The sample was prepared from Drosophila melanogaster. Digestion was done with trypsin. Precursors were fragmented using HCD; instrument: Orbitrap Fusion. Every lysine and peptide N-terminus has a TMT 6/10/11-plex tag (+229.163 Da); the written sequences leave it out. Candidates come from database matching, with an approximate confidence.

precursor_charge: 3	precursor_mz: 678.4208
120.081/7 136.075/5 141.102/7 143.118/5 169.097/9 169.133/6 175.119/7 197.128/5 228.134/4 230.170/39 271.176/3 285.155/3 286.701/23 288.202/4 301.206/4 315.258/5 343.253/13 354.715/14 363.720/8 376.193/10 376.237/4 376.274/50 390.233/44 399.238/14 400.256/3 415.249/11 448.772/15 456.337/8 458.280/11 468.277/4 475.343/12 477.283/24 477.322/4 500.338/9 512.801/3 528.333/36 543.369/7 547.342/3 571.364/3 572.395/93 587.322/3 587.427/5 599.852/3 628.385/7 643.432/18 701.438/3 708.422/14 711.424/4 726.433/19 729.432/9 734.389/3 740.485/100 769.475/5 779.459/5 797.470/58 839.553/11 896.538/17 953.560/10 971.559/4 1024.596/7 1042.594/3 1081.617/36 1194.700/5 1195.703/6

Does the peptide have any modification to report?
Nope.

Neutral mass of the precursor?
Subtract 1.00728 from the m/z and multiply the result by 3: 2032.241 Da.

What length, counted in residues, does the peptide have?
Residues: 17.

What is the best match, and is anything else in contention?
ANLPTAVGAGIVPAPVK, probability 99%

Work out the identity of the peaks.
ion	m/z
internal PA-CO	141.102
internal PA	169.097
internal VP-CO	169.133
internal VP	197.128
internal NL	228.134
whole tag	230.170
internal VGAG	285.155
y3²⁺	286.701
b1	301.206
y1	376.274
b2	415.249
y2	475.343
a3	500.338
b3	528.333
y3	572.395
y4	643.432
b5-H2O	708.422
b5	726.433
y5	740.485
a6	769.475
b6-H2O	779.459
b6	797.470
y6	839.553
b7	896.538
b8	953.560
b9	1024.596
b10	1081.617
b11	1194.700
b11 M+1	1195.703